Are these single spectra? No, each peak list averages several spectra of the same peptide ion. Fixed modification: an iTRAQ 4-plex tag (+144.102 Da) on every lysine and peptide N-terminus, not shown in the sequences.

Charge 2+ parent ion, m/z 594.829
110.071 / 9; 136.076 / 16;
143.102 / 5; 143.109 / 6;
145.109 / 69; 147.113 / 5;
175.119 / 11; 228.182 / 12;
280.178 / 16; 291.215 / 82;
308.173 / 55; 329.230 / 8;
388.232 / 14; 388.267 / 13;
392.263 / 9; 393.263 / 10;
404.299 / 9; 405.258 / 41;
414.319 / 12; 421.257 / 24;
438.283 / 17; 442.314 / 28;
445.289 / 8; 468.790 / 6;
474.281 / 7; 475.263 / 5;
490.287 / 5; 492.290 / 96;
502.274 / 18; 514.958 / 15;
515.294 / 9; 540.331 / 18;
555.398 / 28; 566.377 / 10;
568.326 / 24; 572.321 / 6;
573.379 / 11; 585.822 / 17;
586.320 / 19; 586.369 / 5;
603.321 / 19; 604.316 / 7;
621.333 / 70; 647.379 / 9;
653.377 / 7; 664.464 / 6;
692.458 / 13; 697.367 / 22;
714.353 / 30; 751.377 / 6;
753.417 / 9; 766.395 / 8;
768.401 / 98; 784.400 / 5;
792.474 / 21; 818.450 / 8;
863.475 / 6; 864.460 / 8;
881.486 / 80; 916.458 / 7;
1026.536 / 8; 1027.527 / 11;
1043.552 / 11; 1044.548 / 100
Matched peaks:
291.215: y1 +K
405.258: y2 +N
492.290: y3 +S
621.333: y4 +E
768.401: y5 +F
881.486: y6 +L
308.173: b1 +Y
421.257: b2 +L
568.326: b3 +F
697.367: b4 +E
784.400: b5 +S
388.232: y2-NH3
474.281: y3-H2O
475.263: y3-NH3
603.321: y4-H2O
751.377: y5-NH3
863.475: y6-H2O
864.460: y6-NH3
766.395: b5-H2O
280.178: a1
393.263: a2
540.331: a3
585.822: parent-H2O++
586.320: parent-NH3++
136.076: imm(Y)
145.109: intact tag
604.316: y4-H2O isotope
Sequences that fit:
1. YLFESNK, probability 0.99
Modified residues: only the fixed ones
Intensity explained: 63%
Backbone bonds with an ion: 6 of 6
Stretches of unproven order: none

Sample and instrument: organism=Plasmodium falciparum. The peptide ions were fragmented by HCD.